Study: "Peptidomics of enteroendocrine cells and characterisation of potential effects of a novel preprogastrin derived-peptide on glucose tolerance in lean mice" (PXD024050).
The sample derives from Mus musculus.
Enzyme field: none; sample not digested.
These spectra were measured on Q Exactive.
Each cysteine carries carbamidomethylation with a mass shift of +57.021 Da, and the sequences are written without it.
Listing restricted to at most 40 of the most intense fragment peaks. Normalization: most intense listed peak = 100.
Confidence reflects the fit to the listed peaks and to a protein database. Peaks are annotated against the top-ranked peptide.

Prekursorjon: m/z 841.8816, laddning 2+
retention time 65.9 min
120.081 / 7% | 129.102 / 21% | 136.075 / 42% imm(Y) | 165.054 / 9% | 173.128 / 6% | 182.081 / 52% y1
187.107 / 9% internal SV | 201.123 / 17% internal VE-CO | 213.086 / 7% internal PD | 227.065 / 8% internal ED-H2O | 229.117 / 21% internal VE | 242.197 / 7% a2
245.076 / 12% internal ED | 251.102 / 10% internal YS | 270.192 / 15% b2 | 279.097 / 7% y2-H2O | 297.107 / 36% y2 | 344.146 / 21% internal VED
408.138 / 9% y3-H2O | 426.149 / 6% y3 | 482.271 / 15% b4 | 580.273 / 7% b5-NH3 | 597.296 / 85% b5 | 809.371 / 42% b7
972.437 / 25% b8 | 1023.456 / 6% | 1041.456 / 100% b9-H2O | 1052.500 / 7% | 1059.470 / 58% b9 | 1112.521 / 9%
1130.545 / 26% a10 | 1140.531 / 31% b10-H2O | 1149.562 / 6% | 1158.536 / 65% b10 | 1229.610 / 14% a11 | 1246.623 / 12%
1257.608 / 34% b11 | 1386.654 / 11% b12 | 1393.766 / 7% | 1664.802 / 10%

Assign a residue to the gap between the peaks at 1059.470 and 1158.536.
They sit 99.066 apart, and that matches valine (V) (residue mass 99.068).

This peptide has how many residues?
14 residues in total.

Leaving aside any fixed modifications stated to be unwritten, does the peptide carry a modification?
No, none to report.

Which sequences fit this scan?
RIPDDPDYSVVEDY
Reliability: near certain

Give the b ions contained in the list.
b2, b4, b5, b7, b8, b9, b10, b11 and b12.

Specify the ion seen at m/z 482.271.
m/z: 482.271 | Ion: b4 | Description: the first 4 residues (RIPD), charge 1+

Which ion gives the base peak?
m/z 1041.456 corresponds to b9-H2O, i.e. the first 9 residues (RIPDDPDYS), charge 1+ after loss of water.